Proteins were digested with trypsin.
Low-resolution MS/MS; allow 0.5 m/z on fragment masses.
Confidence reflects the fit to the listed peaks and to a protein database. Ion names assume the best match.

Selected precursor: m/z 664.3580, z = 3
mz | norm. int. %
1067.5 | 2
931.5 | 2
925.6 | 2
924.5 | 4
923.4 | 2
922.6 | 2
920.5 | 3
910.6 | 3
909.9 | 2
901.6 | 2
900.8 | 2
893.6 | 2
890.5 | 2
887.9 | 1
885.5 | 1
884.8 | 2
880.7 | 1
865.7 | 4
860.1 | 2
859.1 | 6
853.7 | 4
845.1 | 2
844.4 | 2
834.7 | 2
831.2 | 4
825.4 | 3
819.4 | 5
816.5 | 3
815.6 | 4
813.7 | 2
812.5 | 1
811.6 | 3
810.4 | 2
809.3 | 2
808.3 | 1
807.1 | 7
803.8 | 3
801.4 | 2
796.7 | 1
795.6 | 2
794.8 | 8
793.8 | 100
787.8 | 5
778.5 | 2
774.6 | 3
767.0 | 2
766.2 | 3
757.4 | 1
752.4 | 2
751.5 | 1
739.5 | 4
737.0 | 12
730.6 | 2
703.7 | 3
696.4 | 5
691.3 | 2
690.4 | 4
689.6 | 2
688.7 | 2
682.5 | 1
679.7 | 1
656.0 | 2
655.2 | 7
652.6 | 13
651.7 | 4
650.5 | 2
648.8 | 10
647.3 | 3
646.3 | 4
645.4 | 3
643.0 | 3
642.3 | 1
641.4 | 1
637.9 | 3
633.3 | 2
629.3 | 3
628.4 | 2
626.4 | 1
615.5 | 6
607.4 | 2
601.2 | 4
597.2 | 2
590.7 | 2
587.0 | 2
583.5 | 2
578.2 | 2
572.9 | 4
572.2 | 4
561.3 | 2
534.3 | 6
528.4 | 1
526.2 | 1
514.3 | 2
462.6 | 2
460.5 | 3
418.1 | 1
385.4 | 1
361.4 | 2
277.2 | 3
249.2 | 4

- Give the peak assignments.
  y6 at 690.4, y7 +E at 819.4, y8 +T at 920.5, y9 +F at 1067.5, y9 2+ at 534.3, y13 2+ at 739.5, y15 2+ +VE at 853.7, b5 at 514.3, b6 +T at 615.5, b8 +PL at 825.4, b9 +V at 924.5, y7-H2O at 801.4, y6 isotope at 691.3, b9 isotope at 925.6

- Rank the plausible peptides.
  ATLVETPLVFTEETVVDK
Conf.: 99%

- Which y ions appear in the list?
  y6, y7, y8, y9, y13 and y15.

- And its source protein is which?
  39S ribosomal protein L9, mitochondrial (CGI_10012755, K1P3R7), residues 130 to 147.

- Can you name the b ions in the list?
  b5, b6, b8 and b9.

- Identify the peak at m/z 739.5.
  Identity of m/z 739.5: y13 2+ - the last 13 residues (TPLVFTEETVVDK), charge 2+.